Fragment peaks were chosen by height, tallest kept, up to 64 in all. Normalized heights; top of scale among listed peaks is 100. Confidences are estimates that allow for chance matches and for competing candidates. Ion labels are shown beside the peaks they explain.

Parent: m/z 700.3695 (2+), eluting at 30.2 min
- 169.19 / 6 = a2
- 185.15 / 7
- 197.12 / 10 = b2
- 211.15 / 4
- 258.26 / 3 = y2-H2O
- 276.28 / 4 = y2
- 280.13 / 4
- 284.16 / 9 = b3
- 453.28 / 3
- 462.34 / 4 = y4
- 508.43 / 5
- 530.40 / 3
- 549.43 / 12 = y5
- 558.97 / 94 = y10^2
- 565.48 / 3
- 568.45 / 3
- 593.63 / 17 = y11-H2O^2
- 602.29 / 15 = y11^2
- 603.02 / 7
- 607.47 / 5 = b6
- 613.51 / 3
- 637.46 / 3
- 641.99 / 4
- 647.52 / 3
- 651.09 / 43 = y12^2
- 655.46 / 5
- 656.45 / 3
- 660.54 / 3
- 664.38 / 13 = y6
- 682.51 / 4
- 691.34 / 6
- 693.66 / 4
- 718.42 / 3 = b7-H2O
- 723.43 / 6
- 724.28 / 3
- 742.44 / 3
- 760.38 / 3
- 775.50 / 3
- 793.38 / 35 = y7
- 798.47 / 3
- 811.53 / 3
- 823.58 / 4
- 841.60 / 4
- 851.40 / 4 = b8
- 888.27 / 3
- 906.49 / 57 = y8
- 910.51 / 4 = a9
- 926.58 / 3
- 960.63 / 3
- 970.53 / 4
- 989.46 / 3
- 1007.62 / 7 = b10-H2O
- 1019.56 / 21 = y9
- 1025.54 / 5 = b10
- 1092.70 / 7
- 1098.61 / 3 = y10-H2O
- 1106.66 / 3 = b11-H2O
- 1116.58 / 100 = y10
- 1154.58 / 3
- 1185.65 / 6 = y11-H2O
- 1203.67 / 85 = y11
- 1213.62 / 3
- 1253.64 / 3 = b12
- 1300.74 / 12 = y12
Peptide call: VPSPLLEDSSVEK, probability 99%
Formula: C61H102N14O23 | Theoretical neutral mass: 1398.7242 Da | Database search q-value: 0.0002 | Measured neutral mass: 1398.724 Da

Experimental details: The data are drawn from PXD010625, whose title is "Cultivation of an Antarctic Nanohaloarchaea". Sample conditions: run type: fraction series; organism: Candidatus Nanohaloarchaeum antarcticus with Halorubrum lacusprofundi (enrichment co-culture); material: cells (whole cell protein extract); extract: SDS-PAGE gel slice, in-gel trypsin digest; fraction: gel slice below 52 kDa. Proteins were proteolysed with trypsin. Instrument: Orbitrap Fusion Lumos. Expect fragment mass errors of up to 0.5 m/z.